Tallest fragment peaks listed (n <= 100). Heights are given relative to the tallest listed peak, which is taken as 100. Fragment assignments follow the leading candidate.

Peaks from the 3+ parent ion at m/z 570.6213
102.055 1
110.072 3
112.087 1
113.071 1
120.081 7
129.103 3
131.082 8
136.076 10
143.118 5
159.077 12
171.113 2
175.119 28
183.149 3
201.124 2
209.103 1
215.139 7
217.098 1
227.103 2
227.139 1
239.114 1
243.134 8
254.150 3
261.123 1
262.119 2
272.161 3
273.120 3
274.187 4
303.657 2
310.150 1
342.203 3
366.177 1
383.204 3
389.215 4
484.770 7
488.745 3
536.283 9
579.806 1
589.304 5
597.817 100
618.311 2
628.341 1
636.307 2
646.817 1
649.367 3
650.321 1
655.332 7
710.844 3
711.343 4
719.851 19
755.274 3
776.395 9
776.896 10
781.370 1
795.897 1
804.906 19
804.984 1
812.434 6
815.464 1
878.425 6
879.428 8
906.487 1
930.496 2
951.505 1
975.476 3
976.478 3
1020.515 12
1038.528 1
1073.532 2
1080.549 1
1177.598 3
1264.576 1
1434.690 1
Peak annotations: {"y1+": 175.119, "y3+": 389.215, "y4+": 536.283, "y5+": 649.367, "y6+": 812.434, "y7++": 484.770, "y9++": 597.817, "y10++": 655.332, "y11++": 719.851, "y12++": 776.395, "y13++": 804.906, "b2+": 159.077, "b3+": 272.161, "y2-NH3+": 273.120, "y7-NH3+": 951.505, "y8-NH3+": 1080.549, "y9-NH3+": 1177.598, "y9-NH3++": 589.304, "y10-NH3++": 646.817, "y11-H2O++": 710.844, "y11-NH3++": 711.343, "y13-H2O++": 795.897, "b3-H2O+": 254.150, "a2+": 131.082, "internal GL-CO": 143.118, "internal GL": 171.113, "internal PE": 227.103, "internal PER": 383.204, "immonium E": 102.055, "immonium R-NH3": 112.087, "immonium F": 120.081, "immonium Y": 136.076, "y12++ 13C": 776.896}
Best candidate: TGLEDPERYLFVDR
Conf.: 99%
Modifications: none
Formula: C76H116N20O25
Theoretical neutral mass: 1708.8420 Da
Intensity explained: 74%
Cleavages seen: 11 of 13
Protein match: Myosin-10 (MYH10, P35580)
Location: 5-18
Taxon: Homo sapiens
Probably mixed in: IEVMYPPPYLDNEK, 3+, precursor 569.95. Ions: b2+ 243.134, b3+ 342.203, y5+ 618.311, b5+ 636.307, y6+ 781.370, y7+ 878.425, y8+ 975.476

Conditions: The sample: material: SDS-PAGE gel band of immunoprecipitate; treatment: immunoprecipitation with monoclonal antibody; extract: antibody pull-down, in-gel digest. Digestion enzyme: trypsin. Fragmentation | HCD.